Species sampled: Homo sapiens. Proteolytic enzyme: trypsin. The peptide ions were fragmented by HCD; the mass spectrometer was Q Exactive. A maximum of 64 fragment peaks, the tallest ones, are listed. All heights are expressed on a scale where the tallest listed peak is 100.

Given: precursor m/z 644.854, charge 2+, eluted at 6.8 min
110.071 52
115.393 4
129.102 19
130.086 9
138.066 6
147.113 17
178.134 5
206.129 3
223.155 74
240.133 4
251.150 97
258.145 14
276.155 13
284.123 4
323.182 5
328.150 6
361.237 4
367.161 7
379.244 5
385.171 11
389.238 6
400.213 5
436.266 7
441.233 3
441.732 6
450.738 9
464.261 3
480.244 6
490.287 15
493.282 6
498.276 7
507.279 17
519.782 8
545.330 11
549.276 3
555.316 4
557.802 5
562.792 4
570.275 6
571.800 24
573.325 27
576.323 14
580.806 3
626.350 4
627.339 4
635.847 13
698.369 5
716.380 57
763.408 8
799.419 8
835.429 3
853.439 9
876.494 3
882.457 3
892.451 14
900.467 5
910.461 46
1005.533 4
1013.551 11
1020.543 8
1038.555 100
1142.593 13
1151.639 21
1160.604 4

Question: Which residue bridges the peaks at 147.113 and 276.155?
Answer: The two peaks differ by 129.042; this matches glutamate (E), residue mass 129.043.

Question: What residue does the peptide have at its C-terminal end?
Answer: The residue is lysine (K).

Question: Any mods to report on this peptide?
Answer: Nope.

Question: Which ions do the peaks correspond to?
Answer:
147.113,y1 +K
276.155,y2 +E
389.238,y3 +L
1038.555,y9
519.782,y9²⁺
1151.639,y10 +L
576.323,y10²⁺
251.150,b2 +HL
763.408,b7
900.467,b8 +H
450.738,b8²⁺
1013.551,b9 +L
507.279,b9²⁺
1142.593,b10 +E
571.800,b10²⁺
129.102,y1-H2O
130.086,y1-NH3
258.145,y2-H2O
1020.543,y9-H2O
882.457,b8-H2O
441.732,b8-H2O²⁺
498.276,b9-H2O²⁺
562.792,b10-H2O²⁺
223.155,a2
635.847,p-H2O²⁺
110.071,imm. H

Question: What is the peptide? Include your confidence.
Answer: HLAQALEHLEK, probability 0.99

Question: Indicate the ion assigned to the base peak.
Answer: m/z 1038.555 is due to y9, that is, the last 9 residues (AQALEHLEK), charge 1+.

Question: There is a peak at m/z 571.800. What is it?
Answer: The peak at m/z 571.800 belongs to b10²⁺, i.e. the first 10 residues (HLAQALEHLE), charge 2+.

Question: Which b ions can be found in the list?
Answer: b2, b7, b8, b9 and b10.